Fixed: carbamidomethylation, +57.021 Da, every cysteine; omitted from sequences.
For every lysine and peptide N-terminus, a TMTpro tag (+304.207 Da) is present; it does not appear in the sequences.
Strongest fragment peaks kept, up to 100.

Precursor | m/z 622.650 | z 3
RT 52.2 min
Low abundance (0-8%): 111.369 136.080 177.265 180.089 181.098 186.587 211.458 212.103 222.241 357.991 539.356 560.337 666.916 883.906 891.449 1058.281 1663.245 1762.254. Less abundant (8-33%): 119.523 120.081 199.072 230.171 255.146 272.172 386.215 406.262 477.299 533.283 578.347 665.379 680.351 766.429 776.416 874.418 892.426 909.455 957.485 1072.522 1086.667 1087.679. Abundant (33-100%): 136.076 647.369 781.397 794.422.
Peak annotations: 272.172 -> y2, 386.215 -> y3, 533.283 -> y4, 680.351 -> y5, 781.397 -> y6, 909.455 -> y7, 1072.522 -> y8, 406.262 -> b1, 477.299 -> b2, 578.347 -> b3, 665.379 -> b4, 794.422 -> b5, 957.485 -> b6, 255.146 -> y2-NH3, 891.449 -> y7-H2O, 892.426 -> y7-NH3, 560.337 -> b3-H2O, 647.369 -> b4-H2O, 776.416 -> b5-H2O, 766.429 -> a5, 212.103 -> internal NP, 120.081 -> imm(F), 136.076 -> imm(Y)
Top candidate: TATSEYQTFFNPR
Confidence: 99%
Chemical formula: C78[13C]7H125N19[15N]2O26
Calculated mass: 1864.9280 Da
Matched intensity: 78%
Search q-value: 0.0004
Protein: Prothrombin (F2, P00734)
Organism: Homo sapiens
Observed mass: 1864.928 Da
Order not fixed by the main ion series: P12-R13

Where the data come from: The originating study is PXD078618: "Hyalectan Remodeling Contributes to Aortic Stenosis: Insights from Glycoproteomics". Source organism: Homo sapiens. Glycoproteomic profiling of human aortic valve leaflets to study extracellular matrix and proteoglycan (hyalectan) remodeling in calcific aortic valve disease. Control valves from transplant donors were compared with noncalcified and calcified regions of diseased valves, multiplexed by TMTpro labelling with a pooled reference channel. The sample: material: aortic valve leaflet; extract: guanidine HCl extract, glycopeptide enriched (HILIC-Z); multiplexed groups: control valve, noncalcified and calcified regions of diseased valve, pooled reference. Proteolysis: trypsin. The fragmentation method was HCD, and the measurements were made on Orbitrap Ascend.